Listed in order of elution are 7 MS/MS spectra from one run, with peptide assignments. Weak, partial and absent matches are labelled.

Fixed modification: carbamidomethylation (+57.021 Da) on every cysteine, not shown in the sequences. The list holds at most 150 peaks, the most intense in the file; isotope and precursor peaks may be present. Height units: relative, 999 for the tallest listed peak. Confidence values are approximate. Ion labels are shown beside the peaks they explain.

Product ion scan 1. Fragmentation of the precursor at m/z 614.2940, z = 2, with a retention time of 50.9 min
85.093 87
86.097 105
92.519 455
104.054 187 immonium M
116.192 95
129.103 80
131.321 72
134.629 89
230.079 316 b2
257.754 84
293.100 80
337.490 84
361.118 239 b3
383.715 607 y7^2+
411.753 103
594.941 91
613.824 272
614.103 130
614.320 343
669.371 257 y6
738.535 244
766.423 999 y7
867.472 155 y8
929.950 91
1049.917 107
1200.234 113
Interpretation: NDMTPPVNPSR
Match probability: 0.90
Precursor mass error: +1.7 ppm; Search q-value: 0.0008; Termini: one end was not made by the enzyme; Order taken from the database: N1-D2, P6-R11

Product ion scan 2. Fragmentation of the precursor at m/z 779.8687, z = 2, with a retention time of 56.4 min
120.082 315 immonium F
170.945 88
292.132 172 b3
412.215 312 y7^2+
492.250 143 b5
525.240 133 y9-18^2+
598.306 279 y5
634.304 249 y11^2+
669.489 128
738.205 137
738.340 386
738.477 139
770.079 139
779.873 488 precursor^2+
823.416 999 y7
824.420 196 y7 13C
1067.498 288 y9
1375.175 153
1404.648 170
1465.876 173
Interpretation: SGFSLEDPQTHANR
Match probability: 0.80
Alternative assignments: something unlisted (prob. 0.20)

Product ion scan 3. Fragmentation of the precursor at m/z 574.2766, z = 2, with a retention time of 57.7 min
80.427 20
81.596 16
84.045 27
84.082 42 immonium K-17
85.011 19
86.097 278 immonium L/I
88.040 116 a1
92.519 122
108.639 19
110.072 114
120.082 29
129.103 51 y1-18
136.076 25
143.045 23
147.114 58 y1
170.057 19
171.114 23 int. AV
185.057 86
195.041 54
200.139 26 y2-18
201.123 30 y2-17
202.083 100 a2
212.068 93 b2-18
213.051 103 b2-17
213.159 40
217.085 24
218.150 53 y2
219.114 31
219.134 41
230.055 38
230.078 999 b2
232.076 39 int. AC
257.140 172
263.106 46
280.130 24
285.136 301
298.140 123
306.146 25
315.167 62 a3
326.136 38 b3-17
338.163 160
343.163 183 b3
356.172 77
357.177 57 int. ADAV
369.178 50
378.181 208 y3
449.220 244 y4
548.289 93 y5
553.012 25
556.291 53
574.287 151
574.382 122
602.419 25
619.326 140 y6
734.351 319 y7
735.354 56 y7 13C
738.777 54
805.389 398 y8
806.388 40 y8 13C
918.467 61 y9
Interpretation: DNIADAVACAK
Match probability: 0.99
Precursor mass error: +4.1 ppm; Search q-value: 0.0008; Termini: one end was not made by the enzyme; Order taken from the database: D1-N2

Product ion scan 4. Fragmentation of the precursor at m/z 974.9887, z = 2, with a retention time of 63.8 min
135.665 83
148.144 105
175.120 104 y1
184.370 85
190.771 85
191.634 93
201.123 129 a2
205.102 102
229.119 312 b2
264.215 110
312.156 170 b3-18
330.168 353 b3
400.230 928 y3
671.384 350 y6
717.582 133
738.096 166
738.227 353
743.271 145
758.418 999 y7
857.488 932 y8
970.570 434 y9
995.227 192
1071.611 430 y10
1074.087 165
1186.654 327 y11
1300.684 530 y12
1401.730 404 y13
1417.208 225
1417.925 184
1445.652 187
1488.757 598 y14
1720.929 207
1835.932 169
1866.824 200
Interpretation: VETMSTNDTIVSGTLPQR
Match probability: 0.99
Precursor mass error: +2.9 ppm; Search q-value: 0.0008; Termini: one end was not made by the enzyme; Order taken from the database: V1-E2, G13-L15, P16-Q17

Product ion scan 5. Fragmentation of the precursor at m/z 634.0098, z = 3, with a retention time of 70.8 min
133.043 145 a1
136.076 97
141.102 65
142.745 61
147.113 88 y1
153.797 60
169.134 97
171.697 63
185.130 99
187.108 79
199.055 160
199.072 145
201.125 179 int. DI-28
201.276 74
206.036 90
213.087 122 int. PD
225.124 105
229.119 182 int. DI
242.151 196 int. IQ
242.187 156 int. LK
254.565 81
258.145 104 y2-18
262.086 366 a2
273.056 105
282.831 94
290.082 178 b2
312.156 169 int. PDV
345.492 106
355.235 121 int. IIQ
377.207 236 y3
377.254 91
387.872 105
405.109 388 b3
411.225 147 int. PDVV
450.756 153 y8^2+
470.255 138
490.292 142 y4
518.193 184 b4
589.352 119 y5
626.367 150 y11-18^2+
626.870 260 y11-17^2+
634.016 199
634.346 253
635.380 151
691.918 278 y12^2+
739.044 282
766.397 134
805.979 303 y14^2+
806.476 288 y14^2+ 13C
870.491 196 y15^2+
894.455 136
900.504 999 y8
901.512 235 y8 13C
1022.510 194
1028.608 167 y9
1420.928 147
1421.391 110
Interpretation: CEDIIQLKPDVVITEK
Match probability: 0.99
Precursor mass error: +2.8 ppm; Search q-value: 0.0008; Termini: one end was not made by the enzyme; Order taken from the database: I5-L7, P9-V11, T14-E15

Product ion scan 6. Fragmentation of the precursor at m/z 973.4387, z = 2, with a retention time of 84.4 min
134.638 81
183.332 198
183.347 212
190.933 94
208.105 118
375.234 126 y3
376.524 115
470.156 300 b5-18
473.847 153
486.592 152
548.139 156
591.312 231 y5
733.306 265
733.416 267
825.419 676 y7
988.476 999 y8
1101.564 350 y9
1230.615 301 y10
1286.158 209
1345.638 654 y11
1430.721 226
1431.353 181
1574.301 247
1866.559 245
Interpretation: EGEDGLDEIYSFSESLR
Match probability: 0.90
Precursor mass error: +2.0 ppm; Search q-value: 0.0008; Termini: one end was not made by the enzyme; Order taken from the database: E1-L6, S11-F12, S13-E14, S15-R17

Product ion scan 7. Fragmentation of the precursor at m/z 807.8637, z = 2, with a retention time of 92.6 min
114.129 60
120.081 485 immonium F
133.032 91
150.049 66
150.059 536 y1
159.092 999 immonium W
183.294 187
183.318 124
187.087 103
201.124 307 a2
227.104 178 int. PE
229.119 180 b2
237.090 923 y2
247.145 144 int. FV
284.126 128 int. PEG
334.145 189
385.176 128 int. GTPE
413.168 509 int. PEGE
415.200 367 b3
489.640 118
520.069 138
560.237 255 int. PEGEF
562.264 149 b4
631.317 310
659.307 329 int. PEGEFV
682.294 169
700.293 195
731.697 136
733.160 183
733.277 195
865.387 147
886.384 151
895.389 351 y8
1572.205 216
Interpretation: DIWFGTPEGEFVSM
Match probability: 0.90
Precursor mass error: +3.5 ppm; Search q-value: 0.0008; Termini: one end was not made by the enzyme; Order taken from the database: D1-I2, G5-T6, P7-V12

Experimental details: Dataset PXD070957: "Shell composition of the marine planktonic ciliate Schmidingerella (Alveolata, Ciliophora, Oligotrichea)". Sample details: organism: Schmidingerella; strain: SPMC 176; material: shells; medium: artificial seawater with f/2 medium, fed Heterocapsa triquetra and Isochrysis galbana; extract: proteinase K then trypsin digest. Digest: trypsin. Setup: Q Exactive, HCD.